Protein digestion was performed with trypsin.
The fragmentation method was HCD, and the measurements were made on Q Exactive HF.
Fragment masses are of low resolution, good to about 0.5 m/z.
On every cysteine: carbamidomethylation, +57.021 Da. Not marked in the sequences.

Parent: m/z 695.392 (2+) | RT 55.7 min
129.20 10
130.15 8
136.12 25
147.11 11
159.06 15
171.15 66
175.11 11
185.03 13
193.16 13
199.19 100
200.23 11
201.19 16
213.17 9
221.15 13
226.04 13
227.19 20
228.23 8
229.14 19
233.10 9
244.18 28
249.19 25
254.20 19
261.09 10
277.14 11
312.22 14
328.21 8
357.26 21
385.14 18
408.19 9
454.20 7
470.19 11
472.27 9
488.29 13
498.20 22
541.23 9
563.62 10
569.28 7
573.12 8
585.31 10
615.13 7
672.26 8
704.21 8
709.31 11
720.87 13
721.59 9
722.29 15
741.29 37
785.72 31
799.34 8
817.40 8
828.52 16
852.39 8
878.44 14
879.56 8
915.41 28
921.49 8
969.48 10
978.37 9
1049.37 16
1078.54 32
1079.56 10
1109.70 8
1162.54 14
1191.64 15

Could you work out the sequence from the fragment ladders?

For the precursor at m/z 695.392 in charge state 2+, the neutral mass is 1388.769 Da.

Take water plus a proton (19.018) as the start and read the y series from the C-terminus:
y1 147.11: +128.09 = K/Q
y2 244.18: +97.07 = P
y3 357.26: +113.08 = L/I
y4 488.29: +131.03 = M
y ion 741.29: +253.00 = maybe P + R; order not shown
y ion 828.52: +87.23 = S
y ion 915.41: +86.89 = S
y ion 1078.54: +163.13 = Y
y ion 1191.64: +113.10 = L/I
Subtracting the last y ion from MH+: 198.14 = maybe P + T, or V + V; order not shown

Reading from the N-terminal end, the b series starts at a proton (1.007):
b2 199.19: +198.18 = maybe P + T, or V + V; order not shown
b3 312.22: +113.03 = L/I

From these steps alone: [gap 198.18]LYSS[gap 253.00]MLP(K/Q). L is written for L/I.

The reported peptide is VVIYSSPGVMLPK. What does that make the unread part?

198.18 = VV (calculated 198.137)
253.00 = PGV (calculated 253.143)
Whole peptide: calculated 1388.774 Da, measured 1388.769.

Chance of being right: 99%
Matched peaks: y1 (147.11), y2 (244.18), y3 (357.26), y4 (488.29), y7 (741.29), y8 (828.52), y9 (915.41), y10 (1078.54), y11 (1191.64), b2 (199.19), b3 (312.22), y2-NH3 (227.19), y4-H2O (470.19), y5-H2O (569.28), a2 (171.15), Y immonium (136.12), y10 M+1 (1079.56)